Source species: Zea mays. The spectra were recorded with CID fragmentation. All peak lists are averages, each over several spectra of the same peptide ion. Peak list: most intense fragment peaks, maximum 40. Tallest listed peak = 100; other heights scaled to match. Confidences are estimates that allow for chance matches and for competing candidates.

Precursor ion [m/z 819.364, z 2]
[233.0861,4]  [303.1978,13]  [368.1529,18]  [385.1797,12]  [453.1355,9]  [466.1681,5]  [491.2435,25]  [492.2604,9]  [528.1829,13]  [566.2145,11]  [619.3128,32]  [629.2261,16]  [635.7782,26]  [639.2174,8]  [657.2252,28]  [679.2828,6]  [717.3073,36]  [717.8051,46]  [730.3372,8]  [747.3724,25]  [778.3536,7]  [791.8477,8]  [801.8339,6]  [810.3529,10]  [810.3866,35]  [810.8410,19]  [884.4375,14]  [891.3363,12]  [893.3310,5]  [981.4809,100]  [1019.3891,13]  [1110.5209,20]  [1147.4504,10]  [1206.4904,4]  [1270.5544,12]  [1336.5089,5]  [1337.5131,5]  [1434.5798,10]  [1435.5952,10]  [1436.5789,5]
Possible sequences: {"GFYC[Carbamidomethyl]EPHQGAGMVGK": "firm"}
Elemental formula: C71H104N20O21S2; Calculated monoisotopic mass: 1636.7126 Da; Cleavages seen: 10 of 14; Order taken from the database: G1-F2, G9-A10, G11-M12, G14-K15
Annotated peaks: 303.20 = y3, 368.15 = b3, 453.14 = YC[Carbamidomethyl]E internal, 491.24 = y10^2+, 528.18 = b4, 619.31 = y7, 629.23 = a5, 635.78 = y12^2+, 639.22 = b5-18, 657.23 = b5, 717.31 = y13^2+, 717.81 = y13^2+ M+1, 730.34 = y8-17, 747.37 = y8, 810.35 = p-18^2+, 810.84 = p-17^2+, 884.44 = y9, 891.34 = b7, 981.48 = y10, 1019.39 = b8, 1110.52 = y11, 1147.45 = b10, 1270.55 = y12, 1434.58 = b13, 1435.60 = b13 M+1, 1436.58 = b13 M+2